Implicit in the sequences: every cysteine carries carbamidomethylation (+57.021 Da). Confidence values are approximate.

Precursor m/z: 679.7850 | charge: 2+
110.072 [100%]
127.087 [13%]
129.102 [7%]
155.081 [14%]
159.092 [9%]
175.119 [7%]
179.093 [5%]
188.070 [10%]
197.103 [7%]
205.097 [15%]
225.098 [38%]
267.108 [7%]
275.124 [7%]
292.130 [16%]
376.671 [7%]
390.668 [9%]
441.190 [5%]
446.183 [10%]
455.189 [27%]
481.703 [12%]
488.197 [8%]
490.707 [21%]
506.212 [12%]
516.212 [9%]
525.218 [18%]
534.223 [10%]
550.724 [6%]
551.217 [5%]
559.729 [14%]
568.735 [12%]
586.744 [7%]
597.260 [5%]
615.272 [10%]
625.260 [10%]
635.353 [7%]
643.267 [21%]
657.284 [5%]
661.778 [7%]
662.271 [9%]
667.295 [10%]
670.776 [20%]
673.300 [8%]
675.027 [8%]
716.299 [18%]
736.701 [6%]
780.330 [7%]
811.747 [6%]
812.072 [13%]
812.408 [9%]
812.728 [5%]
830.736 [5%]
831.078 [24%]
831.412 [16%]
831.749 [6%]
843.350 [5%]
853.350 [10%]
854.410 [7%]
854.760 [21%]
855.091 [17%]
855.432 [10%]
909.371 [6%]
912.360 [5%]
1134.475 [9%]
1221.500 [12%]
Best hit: HSGSHHHEASSW - high, 99%
Chemical formula: C57H75N21O19
Theoretical neutral mass: 1357.5548 Da
Bonds covered: 9 of 11
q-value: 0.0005
Protein: Filaggrin (FLG, P20930)
Organism: Homo sapiens
Neutral mass: 1357.555 Da
Specificity: one end was not made by the enzyme
Order not fixed by the main ion series: G3-H5
Annotation:
* 110.072 = immonium H
* 225.098 = b2+
* 455.189 = b8++
* 643.267 = b6+
* 490.707 = b9++
* 670.776 = parent-H2O++
* 716.299 = y6+
* 525.218 = b10-H2O++
* 292.130 = y2+
* 205.097 = y1+
* 568.735 = b11-H2O++
* 506.212 = b5+
* 481.703 = b9-H2O++
* 1221.500 = y11+
* 534.223 = b10++
* 853.350 = y7+
* 446.183 = b8-H2O++
* 625.260 = b6-H2O+
* 615.272 = a6+
* 1134.475 = y10+
* 390.668 = b7++
* 159.092 = immonium W
* 488.197 = b5-H2O+
* 197.103 = a2+
* 267.108 = int(HE)
* 275.124 = int(HH)
* 780.330 = b7+
* 909.371 = b8+

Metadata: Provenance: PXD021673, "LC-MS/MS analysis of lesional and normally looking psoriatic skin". Species of origin: Homo sapiens. Sample conditions: material: healthy skin; clinical group: healthy volunteer. The protease used was trypsin. Run on Q Exactive, fragmented with HCD.